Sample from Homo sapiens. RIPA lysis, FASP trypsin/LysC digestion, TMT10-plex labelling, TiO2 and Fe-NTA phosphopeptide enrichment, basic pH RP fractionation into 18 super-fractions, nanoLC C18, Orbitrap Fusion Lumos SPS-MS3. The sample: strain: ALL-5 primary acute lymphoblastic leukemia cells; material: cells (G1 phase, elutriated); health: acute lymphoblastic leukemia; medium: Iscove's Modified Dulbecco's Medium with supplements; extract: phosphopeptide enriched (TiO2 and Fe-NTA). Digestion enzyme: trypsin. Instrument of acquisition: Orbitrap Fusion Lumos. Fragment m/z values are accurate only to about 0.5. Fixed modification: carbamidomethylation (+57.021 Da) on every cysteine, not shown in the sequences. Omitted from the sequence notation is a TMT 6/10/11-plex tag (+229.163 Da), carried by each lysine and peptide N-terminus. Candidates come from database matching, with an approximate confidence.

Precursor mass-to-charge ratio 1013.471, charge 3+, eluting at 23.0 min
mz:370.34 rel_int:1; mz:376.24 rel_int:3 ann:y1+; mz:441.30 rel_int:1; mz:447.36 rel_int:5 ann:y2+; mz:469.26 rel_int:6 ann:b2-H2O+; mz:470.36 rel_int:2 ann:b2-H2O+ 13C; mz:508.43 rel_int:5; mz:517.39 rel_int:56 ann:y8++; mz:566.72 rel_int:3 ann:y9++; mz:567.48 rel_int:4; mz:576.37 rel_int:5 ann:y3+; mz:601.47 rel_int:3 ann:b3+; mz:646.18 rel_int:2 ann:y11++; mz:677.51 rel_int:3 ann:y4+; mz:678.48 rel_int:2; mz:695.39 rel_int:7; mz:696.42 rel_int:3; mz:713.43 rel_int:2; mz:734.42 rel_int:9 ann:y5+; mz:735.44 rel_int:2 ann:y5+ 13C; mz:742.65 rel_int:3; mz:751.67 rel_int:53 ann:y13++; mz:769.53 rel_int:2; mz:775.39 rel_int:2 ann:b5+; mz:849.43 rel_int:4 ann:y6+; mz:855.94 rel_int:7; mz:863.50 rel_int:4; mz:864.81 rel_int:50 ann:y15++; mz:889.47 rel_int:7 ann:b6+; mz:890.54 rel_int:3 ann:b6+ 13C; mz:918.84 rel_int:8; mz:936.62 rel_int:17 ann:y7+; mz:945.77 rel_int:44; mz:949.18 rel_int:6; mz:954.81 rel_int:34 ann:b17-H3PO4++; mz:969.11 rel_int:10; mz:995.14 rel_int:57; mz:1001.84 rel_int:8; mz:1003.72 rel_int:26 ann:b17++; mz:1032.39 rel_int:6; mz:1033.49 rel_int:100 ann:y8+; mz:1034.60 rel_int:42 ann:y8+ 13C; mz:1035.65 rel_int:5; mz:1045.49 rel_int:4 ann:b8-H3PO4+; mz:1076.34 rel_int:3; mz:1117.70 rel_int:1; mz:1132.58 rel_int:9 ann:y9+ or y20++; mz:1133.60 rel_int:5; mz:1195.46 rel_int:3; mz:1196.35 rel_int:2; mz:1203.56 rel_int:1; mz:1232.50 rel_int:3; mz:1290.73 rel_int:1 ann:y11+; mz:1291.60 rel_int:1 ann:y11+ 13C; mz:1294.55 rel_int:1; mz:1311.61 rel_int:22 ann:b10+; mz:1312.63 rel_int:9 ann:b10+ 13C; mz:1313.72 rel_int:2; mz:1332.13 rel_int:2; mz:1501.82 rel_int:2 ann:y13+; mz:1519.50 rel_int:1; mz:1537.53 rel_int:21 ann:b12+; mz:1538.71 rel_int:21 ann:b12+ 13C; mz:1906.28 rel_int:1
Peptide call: QENSSNSS[+79.9663]PAPEPNSAVPSDGTEAK [leaning]; else QENSSNS[+79.9663]SPAPEPNSAVPSDGTEAK [doubtful]
Positional isomers that this scan does not fully resolve.